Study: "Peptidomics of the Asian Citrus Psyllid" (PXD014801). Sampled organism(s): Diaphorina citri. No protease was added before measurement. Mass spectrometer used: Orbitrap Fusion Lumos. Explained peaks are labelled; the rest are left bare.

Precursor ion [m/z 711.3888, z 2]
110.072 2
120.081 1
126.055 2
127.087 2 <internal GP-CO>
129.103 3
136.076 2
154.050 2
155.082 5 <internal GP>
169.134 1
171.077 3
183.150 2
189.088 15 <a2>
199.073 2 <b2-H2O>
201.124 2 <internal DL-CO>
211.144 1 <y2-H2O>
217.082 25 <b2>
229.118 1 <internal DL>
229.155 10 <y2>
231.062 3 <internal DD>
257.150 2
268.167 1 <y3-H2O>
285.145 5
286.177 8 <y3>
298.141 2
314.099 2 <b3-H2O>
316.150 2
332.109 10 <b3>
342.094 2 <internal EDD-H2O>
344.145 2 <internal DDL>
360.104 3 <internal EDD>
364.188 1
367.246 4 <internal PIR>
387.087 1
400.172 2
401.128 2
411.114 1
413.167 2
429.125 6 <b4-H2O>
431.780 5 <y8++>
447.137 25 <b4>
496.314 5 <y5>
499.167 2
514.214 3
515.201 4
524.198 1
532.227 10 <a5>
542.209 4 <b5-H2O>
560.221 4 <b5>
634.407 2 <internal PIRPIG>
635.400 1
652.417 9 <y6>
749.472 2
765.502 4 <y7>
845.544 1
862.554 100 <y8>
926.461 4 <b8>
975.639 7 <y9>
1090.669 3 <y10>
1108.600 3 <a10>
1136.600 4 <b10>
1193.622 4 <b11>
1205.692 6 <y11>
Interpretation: SEDDLPIRPIGPI
Probability: 99%
Not ruled out: none close
Molecular formula: C63H104N16O21
Intensity explained: 85%
Bonds covered: 9 of 12
From protein: Uncharacterized protein LOC103510411 isoform X1 (LOC103510411, A0A1S4ED84)
Taxon: Diaphorina citri
Precursor neutral mass: 1420.763 Da
Order not shown by the fragments: S1-E2, P9-I10, P12-I13